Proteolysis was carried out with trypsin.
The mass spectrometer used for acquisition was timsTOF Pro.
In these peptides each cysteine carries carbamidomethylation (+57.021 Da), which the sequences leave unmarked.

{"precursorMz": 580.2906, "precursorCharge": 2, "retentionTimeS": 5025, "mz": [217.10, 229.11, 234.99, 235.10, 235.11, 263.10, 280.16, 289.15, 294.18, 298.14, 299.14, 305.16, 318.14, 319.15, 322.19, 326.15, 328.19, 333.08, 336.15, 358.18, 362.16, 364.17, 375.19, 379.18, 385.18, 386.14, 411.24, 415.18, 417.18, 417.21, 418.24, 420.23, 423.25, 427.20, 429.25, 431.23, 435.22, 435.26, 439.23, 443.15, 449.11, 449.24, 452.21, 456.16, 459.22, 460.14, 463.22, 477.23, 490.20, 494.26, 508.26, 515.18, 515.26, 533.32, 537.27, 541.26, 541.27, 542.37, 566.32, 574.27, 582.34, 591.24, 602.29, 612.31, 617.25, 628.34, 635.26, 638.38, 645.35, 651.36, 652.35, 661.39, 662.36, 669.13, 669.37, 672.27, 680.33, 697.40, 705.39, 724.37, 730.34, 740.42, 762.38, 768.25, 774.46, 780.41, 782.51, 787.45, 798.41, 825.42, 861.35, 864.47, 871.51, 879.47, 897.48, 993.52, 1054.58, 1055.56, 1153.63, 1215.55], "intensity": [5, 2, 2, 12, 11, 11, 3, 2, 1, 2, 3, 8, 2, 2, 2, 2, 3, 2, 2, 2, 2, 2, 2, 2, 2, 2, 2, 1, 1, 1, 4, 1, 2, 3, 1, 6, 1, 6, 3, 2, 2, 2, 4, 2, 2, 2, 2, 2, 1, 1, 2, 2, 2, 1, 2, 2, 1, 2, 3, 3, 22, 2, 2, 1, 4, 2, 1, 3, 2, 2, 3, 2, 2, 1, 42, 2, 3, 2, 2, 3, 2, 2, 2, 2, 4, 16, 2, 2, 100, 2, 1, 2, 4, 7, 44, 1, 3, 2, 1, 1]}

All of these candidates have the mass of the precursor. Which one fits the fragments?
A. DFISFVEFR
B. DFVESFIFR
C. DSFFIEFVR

B, that is, DFVESFIFR. Matched b and y fragment ions: 5 for A, 8 for B and 0 for C.

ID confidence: very high
Assignments: a2 = 235.11, b2 = 263.10, y2-NH3 = 305.16, y2 = 322.19, y3-NH3 = 418.24, y3 = 435.26, y7²⁺ = 449.24, int(FVES) = 463.22, int(ESFI) = 477.23, y4 = 582.34, y5-H2O = 651.36, y5-NH3 = 652.35, y5 = 669.37, y6-H2O = 780.41, y6 = 798.41, y7-H2O = 879.47, y7 = 897.48